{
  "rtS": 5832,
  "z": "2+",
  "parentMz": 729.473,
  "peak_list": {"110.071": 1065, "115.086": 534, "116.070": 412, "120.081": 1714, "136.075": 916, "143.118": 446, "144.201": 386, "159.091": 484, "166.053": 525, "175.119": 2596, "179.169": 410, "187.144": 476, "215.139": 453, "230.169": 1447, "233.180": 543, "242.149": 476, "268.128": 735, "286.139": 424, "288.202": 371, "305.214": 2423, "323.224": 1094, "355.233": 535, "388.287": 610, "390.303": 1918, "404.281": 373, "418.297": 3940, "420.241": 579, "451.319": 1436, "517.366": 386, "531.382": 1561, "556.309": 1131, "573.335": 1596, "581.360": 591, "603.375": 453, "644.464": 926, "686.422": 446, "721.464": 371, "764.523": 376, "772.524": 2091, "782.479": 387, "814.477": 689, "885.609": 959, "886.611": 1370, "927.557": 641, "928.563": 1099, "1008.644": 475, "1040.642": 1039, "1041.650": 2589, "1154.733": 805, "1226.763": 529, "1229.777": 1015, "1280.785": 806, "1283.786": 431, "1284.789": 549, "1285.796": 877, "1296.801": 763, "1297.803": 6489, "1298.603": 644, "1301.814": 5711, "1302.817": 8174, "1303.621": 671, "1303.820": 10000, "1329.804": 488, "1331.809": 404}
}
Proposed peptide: [+304.2071]-LLLQIPSTIR
Match probability: 99%
PTMs: a TMTpro tag on the N-terminus
Elemental formula: C61[13C]7H121N15[15N]2O17
Bond coverage: 7 of 9
Source protein: Exostosin-1 (EXT1, Q16394)
Residues: 385-394
Precursor neutral mass: 1456.931 Da
Order taken from the database: P6-T8
What each peak is: 418.297 (b1); 175.119 (y1); 305.214 (whole tag); 772.524 (b4); 390.303 (a1); 573.335 (y5); 531.382 (b2); 556.309 (y5-NH3); 1040.642 (y9); 885.609 (b5); 644.464 (b3); 268.128 (PST-H2O internal); 814.477 (y7); 927.557 (y8); 355.233 (LLQ internal); 686.422 (y6); 286.139 (PST internal); 288.202 (y2)

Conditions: The sample analysed here came from Homo sapiens. The protease used was trypsin. Which instrument and fragmentation? Orbitrap Exploris 480 and HCD.